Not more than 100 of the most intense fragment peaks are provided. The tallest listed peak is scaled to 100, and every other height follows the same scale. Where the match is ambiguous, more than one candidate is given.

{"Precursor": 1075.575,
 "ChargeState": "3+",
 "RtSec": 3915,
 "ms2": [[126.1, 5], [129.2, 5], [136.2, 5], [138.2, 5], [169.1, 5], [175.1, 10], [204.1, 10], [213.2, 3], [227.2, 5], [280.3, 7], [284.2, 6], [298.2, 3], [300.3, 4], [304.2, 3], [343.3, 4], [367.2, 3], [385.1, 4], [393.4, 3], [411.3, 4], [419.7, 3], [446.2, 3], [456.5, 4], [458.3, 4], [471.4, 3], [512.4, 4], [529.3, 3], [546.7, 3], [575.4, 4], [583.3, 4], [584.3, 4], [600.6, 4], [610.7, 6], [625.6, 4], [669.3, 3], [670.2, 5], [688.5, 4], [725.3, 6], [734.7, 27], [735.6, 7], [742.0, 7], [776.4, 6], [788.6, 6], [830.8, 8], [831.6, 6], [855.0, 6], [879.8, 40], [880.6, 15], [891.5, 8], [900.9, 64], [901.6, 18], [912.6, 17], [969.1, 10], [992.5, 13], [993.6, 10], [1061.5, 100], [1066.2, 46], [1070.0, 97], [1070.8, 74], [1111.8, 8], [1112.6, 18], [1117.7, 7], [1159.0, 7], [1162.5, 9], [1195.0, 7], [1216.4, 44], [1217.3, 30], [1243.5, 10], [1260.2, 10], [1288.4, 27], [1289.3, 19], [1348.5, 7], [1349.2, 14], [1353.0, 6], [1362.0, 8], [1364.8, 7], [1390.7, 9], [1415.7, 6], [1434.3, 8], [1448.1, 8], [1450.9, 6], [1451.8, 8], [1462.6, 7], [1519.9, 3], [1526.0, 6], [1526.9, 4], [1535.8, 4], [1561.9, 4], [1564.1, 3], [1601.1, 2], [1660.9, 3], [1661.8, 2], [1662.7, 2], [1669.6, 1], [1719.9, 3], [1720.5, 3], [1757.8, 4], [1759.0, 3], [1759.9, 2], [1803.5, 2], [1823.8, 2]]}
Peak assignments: immonium Y at 136.2; y1 at 175.1; b3 at 284.2; y5 at 529.3; y6-NH3 at 583.3; b13(2+) at 734.7; y8 at 788.6; y17(2+) at 879.8; y25(3+) at 900.9; y9 at 901.6; precursor-H2O(3+) at 1070.0; b20(2+) at 1111.8; b21(2+) at 1162.5; b13-NH3 at 1450.9; b29(2+) at 1526.0; y16 at 1660.9; y17 at 1757.8
Call: SPVLERRPLGNFTPPPTYAETLSTAPVASR
Confidence: 90%
Other possibilities: -
Modifications: none; Chemical formula: C144H230N40O44; Calculated mass: 3223.6990 Da; Matched intensity: 29%; Backbone bonds with an ion: 9 of 29; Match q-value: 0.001; Organism: Mus musculus; Neutral mass: 3223.703 Da; Order not shown by the fragments: S1-V3, L4-E5, R6-T13, P15-E20, S23-A25, P26-S29

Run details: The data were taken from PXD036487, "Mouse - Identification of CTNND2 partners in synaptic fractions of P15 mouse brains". The sample analysed here came from Mus musculus. Conditions of this sample: strain: Swiss; material: brain synaptic membrane fraction; time: postnatal day 15. Proteins were cut into peptides with trypsin. Setup: Orbitrap Fusion, HCD. MS2 resolution: low (0.5 m/z tolerance).